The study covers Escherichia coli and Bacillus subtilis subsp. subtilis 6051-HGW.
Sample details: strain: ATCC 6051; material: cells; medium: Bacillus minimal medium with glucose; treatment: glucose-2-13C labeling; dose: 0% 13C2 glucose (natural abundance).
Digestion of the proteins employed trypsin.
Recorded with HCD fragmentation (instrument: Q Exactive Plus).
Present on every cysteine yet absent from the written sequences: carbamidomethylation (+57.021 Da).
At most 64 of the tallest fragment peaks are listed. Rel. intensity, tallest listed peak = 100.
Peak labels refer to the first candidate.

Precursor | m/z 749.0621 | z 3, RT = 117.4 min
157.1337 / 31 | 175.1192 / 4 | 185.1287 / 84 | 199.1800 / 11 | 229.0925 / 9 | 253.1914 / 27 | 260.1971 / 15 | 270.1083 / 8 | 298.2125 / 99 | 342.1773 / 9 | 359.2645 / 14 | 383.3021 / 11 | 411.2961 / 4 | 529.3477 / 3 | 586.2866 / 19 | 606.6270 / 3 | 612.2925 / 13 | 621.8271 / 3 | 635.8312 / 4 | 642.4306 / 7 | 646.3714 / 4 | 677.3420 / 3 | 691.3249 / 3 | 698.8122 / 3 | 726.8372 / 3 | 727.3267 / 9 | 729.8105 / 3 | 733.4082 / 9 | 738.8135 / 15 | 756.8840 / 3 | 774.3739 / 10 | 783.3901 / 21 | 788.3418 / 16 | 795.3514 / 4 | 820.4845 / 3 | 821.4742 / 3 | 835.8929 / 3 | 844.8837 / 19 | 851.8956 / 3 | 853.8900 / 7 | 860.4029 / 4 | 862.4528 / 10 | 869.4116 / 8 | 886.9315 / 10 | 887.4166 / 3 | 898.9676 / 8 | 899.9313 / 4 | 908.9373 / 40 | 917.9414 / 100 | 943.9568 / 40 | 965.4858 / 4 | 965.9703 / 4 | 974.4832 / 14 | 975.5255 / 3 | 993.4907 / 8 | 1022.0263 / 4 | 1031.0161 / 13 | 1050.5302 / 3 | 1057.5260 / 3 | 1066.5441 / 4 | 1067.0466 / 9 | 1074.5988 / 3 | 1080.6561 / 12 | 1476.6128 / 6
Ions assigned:
m/z 157.1337: a2
m/z 185.1287: b2
m/z 260.1971: y2
m/z 270.1083: int(PGD)
m/z 298.2125: b3
m/z 359.2645: y3
m/z 383.3021: a4
m/z 411.2961: b4
m/z 612.2925: y11-H2O++
m/z 646.3714: y6
m/z 733.4082: y7
m/z 783.3901: y15++
m/z 860.4029: y17-H2O++
m/z 862.4528: y8
m/z 869.4116: y17++
m/z 908.9373: y18-H2O++
m/z 917.9414: y18++
m/z 965.4858: y19-H2O++
m/z 965.9703: y19-NH3++
m/z 974.4832: y19++
m/z 975.5255: y9
m/z 1022.0263: y20-H2O++
m/z 1031.0161: y20++
m/z 1057.5260: y21-H2O++
m/z 1066.5441: y21++
m/z 1067.0466: y21++ 13C
m/z 1074.5988: y10
Call: IALLPGDGIGPEVLESATDVLK with a potassium ion in place of a proton (+37.956 Da); the site is not settled
Confidence: 0.90
Protein match: 3-isopropylmalate dehydrogenase (leuB, P05645)